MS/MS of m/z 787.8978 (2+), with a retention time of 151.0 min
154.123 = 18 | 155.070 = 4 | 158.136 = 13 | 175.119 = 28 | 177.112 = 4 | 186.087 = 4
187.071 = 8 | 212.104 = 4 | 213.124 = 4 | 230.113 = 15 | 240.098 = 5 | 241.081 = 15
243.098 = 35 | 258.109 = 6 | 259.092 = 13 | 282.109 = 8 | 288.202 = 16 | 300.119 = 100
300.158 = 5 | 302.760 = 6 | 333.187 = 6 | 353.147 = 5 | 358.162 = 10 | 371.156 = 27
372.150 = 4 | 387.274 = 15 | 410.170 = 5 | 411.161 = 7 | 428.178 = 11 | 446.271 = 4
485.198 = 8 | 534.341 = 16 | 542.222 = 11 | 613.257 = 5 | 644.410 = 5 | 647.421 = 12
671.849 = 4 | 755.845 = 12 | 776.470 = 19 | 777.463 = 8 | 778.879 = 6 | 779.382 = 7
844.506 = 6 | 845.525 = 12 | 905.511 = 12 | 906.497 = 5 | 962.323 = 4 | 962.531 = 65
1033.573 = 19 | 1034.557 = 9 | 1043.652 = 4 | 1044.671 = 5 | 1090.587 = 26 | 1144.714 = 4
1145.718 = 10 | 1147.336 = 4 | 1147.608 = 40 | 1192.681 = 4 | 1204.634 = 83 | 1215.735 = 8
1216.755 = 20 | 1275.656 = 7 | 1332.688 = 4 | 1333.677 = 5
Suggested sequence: [+42.0106]-AEGAGGGAGEELFVLR (99%)
Calculated mass: 1573.7736 Da; Mass error: +4.7 ppm; Intensity explained: 73%; Cleavages seen: 14 of 15; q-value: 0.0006; Neutral mass: 1573.781 Da; Residues the ladder does not order: A1-E2
Ions assigned:
300.119,b3
1204.634,y12
962.531,y8
1147.608,y11
243.098,b2
175.119,y1
371.156,b4
1090.587,y10
1033.573,y9
776.470,y6
534.341,y4
288.202,y2
387.274,y3
241.081,internal-EE-H2O
259.092,internal-EE
647.421,y5
905.511,y7
542.222,b7
428.178,b5
187.071,internal-EG
485.198,b6
282.109,b3-H2O
1275.656,y13
779.382,precursor-NH3(2+)
778.879,precursor-H2O(2+)
258.109,internal-EGA
240.098,internal-EGA-H2O
410.170,b5-H2O
613.257,b8
353.147,b4-H2O
186.087,internal-GAG
1332.688,y14

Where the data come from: The sample material stems from Chlamydomonas reinhardtii. The sample: material: cells; extract: N-terminal peptides enriched by strong cation exchange; mix: wild type (light label) and metacaspase mutant (heavy label). Digestion protease: trypsin. MS/MS on Q Exactive HF, fragmentation by HCD.